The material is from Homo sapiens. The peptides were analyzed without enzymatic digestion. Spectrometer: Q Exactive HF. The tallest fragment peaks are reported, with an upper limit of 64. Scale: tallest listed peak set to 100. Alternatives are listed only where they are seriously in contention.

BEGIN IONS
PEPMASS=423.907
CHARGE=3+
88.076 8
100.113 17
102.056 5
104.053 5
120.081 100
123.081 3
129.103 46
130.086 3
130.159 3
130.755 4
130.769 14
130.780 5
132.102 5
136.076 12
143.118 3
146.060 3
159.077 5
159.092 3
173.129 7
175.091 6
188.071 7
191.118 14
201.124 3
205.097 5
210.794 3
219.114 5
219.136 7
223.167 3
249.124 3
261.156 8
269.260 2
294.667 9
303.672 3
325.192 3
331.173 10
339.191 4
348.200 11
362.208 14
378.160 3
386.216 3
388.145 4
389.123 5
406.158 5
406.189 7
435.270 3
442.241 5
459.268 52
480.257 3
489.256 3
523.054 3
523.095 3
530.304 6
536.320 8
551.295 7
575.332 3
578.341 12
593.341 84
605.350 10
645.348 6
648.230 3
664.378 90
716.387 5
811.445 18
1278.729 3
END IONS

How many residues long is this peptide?
Residues: 11.

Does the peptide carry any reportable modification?
No, nothing to report.

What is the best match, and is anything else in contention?
RSSKFAGTRFL
Confidence: secure
Alternatives: none

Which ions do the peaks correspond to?
F immonium (120.081), y1 (132.102), internal GT (159.077), internal FA-CO (191.118), internal FA (219.114), b5-H2O++ (294.667), b5++ (303.672), b3 (331.173), b6++ (339.191), internal AGTR (386.216), y3 (435.270), b4-NH3 (442.241), b4 (459.268), y4 (536.320), y5-H2O (575.332), y5 (593.341), y6 (664.378), b7-H2O (716.387), y7 (811.445)